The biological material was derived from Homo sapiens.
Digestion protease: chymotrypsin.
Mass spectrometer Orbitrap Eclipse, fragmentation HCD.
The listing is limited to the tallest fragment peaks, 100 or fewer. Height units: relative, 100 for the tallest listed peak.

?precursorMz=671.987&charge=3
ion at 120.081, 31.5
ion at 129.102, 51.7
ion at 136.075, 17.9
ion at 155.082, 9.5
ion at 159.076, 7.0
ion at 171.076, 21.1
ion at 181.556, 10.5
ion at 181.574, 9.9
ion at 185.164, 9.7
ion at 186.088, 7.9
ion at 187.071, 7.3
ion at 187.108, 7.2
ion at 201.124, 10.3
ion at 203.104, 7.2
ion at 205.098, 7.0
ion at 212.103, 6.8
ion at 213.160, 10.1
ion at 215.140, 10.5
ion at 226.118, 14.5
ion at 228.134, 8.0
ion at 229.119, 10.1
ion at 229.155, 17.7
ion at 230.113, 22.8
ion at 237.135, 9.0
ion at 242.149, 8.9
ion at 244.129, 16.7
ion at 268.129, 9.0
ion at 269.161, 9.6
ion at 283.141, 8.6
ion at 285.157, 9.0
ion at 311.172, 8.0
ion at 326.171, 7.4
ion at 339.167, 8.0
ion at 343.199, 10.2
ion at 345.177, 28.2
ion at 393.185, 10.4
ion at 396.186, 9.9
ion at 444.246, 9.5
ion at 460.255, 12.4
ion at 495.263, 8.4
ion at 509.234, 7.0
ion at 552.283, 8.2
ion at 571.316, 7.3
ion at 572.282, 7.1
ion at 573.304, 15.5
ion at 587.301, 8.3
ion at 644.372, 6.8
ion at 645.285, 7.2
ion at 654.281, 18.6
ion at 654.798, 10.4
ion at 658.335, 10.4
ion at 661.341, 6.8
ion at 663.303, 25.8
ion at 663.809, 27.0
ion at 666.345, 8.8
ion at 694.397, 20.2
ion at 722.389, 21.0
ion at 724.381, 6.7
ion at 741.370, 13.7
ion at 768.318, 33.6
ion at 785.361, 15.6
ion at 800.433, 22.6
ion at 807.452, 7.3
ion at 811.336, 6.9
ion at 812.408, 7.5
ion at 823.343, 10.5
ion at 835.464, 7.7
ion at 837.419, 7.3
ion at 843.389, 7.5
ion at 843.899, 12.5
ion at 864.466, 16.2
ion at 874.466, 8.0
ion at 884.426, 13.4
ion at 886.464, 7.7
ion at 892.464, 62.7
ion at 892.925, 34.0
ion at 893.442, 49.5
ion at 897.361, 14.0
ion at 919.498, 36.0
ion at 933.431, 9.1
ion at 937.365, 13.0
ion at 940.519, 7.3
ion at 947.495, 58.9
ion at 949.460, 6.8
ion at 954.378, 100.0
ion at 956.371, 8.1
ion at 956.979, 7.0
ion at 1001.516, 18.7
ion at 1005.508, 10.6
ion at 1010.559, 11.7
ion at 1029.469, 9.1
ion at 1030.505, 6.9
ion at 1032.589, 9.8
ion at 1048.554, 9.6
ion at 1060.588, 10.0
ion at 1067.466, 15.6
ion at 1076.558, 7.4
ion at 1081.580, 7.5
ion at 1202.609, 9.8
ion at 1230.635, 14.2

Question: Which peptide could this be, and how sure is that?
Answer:
#1 TQVLRDSFIGENSRTC(cam)M (99%)

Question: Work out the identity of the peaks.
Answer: 120.081: immonium F; 212.103: b2-H2O; 230.113: b2; 311.172: b3-H2O; 654.281: y5; 768.318: y6; 800.433: b7; 843.389: y14++; 843.899: y14++ isotope; 884.426: y15-NH3++; 892.925: y15++; 897.361: y7; 919.498: a8; 937.365: y8-NH3; 947.495: b8; 954.378: y8; 1032.589: a9; 1060.588: b9; 1067.466: y9

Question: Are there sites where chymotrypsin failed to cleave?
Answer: After L4 and F8; 2 in total.

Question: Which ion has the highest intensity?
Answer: For m/z 954.378, the assignment is y8: the last 8 residues (GENSRTCM), charge 1+.

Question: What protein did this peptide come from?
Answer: Kinesin-like protein KIF2A (KIF2A, O00139), residues 510 to 526; number of other genes with the same peptide: 1.